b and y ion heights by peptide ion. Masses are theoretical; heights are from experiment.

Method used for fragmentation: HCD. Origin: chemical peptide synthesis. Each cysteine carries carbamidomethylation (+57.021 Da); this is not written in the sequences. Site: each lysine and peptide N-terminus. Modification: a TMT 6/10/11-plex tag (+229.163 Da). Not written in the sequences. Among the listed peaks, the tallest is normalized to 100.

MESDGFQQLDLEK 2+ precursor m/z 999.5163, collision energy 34
361.211 26 b1
376.276 84 y1
490.253 33 b2
505.318 35 y2
577.285 9 b3
618.402 100 y3
692.312 78 b4
733.429 34 y4
749.334 15 b5
846.513 22 y5
896.402 18 b6
974.572 11 y6
1024.461 21 b7
1102.631 8 y7
1152.519 15 b8
1249.699 3 y8
1265.603 8 b9
1306.720 29 y9
1380.630 34 b10
1493.714 8 b11
1508.779 5 y11
1622.757 5 b12
1637.822 4 y12

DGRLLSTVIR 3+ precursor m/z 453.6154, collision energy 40
175.119 100 y1
279.664 23 b3^2
288.203 13 y2
345.197 25 b1
387.271 13 y3
392.748 4 b5^2
402.219 9 b2
436.264 12 b6^2
479.314 2 y8^2
486.787 33 b7^2
488.319 18 y4
507.825 45 y9^2
536.322 15 b8^2
575.351 59 y5
592.864 6 b9^2
688.435 27 y6
801.519 16 y7
972.568 5 b7
1071.636 2 b8

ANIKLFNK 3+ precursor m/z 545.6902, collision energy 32
301.207 47 b1
376.276 60 y1
415.250 37 b2
443.300 93 b4^2
490.319 67 y2
499.842 100 b5^2
528.334 27 b3
554.368 53 y5^2
573.376 77 b6^2
610.910 33 y6^2
630.397 43 b7^2
637.387 80 y3
667.932 73 y7^2
750.471 43 y4

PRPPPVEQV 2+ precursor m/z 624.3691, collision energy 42
118.086 6 y1
246.145 5 y2
339.218 90 b4^2
387.745 100 b5^2
437.279 18 b6^2
483.324 3 b2
501.800 45 b7^2
565.830 10 b8^2
571.309 2 y5
668.361 15 y6
765.414 7 y7
774.482 2 b5
873.551 8 b6
1002.593 15 b7

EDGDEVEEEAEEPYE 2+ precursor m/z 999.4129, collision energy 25
311.124 15 y2
359.213 1 b1
408.177 100 y3
474.240 6 b2
537.219 9 y4
646.288 3 b4
737.299 2 y6
775.331 4 b5
874.399 8 b6
1003.442 8 b7
1132.484 6 b8
1261.527 7 b9
1332.564 5 b10
1461.607 5 b11
1590.649 19 b12

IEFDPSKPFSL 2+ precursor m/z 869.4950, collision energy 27
343.254 19 b1
463.255 8 y4
472.297 17 b2
619.365 7 b3
638.371 53 b7^2
686.897 2 b8^2
734.392 100 b4
760.432 17 b9^2
803.948 17 b10^2
820.513 2 y5
918.477 1 b6
1004.598 56 y7
1119.625 4 y8
1266.693 4 y9
1275.735 2 b7
1395.736 4 y10

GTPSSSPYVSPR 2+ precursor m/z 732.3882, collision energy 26
175.119 7 y1
272.172 14 y2
287.192 14 b1
359.204 11 y3
388.239 100 b2
458.272 4 y4
572.324 4 b4
659.356 8 b5
718.388 18 y6
746.388 26 b6
805.420 7 y7
892.452 5 y8
1006.504 11 b8
1076.537 85 y10
1105.573 29 b9
1192.605 24 b10

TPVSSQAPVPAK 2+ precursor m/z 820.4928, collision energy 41
331.218 36 b1
376.276 37 y1
428.271 1 b2
447.313 6 y2
527.339 8 b3
544.366 100 y3
614.371 8 b4
643.434 5 y4
701.403 8 b5
740.487 20 y5
829.462 16 b6
900.499 11 b7
997.552 3 b8
1096.620 3 b9
1113.646 2 y9
1309.768 2 y11

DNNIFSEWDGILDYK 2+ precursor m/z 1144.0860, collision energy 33
345.197 21 b1
376.276 28 y1
459.240 9 b2
539.339 100 y2
573.283 31 b3
654.366 19 y3
686.367 30 b4
767.450 16 y4
833.435 17 b5
880.534 2 y5
920.468 7 b6
937.556 35 y6
1049.510 12 b7
1052.583 6 y7
1235.589 3 b8
1238.662 6 y8
1350.616 14 b9
1367.704 2 y9
1407.638 2 b10
1454.736 3 y10
1520.722 2 b11
1601.805 3 y11
1748.833 3 b13

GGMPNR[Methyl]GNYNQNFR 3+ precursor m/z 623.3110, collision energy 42
175.119 46 y1
287.192 10 b1
322.187 9 y2
344.213 39 b2
436.230 5 y3
475.254 100 b3
514.269 24 b8^2
564.289 6 y4
595.801 12 b9^2
652.822 23 b10^2
678.332 12 y5
686.349 22 b5
697.340 7 y11^2
716.851 7 b11^2
773.873 8 b12^2
841.395 16 y6
955.438 8 y7
1012.460 30 y8

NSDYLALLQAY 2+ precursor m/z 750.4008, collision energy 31
182.081 8 y1
253.118 2 y2
381.177 3 y3
546.272 8 b3
709.335 23 b4
822.419 29 b5
893.457 100 b6
1006.541 62 b7
1119.625 16 b8
1247.683 2 b9

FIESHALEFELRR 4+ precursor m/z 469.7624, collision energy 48
175.119 60 y1
222.656 13 y3^2
331.220 1 y2
360.711 7 y5^2
377.239 100 b1
422.232 5 b5^2
425.233 2 y6^2
444.304 2 y3
457.750 1 b6^2
481.775 3 y7^2
490.323 39 b2
517.293 3 y8^2
573.347 2 y4
619.365 40 b3
706.397 22 b4
720.415 2 y5
849.458 1 y6

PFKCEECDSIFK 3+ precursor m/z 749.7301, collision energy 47
327.223 3 b1
376.276 100 y1
416.278 10 b3^2
474.291 29 b2
496.294 5 b4^2
523.344 73 y2
560.815 13 b5^2
625.336 8 b6^2
636.428 9 y3
705.352 3 b7^2
723.460 25 y4
762.865 36 b8^2
806.381 5 b9^2
831.549 2 b3
838.487 3 y5
998.518 4 y6
1127.560 2 y7
1524.723 3 b8

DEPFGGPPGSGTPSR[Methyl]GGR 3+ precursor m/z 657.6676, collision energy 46
175.119 13 y1
230.143 1 y4^2
232.140 1 y2
289.162 8 y3
322.185 7 y6^2
345.197 71 b1
372.709 1 y7^2
401.220 1 y8^2
444.736 2 y9^2
473.247 9 y10^2
474.240 100 b2
521.773 10 y11^2
570.299 15 y12^2
571.292 38 b3
598.810 3 y13^2
627.321 8 y14^2
643.363 4 y6
700.855 2 y15^2
718.361 12 b4
749.381 6 y16^2
775.382 25 b5
801.433 1 y8
813.903 1 y17^2
832.404 47 b6
888.465 1 y9
929.457 4 b7
945.486 1 y10
1026.509 6 b8
1042.539 3 y11
1083.531 3 b9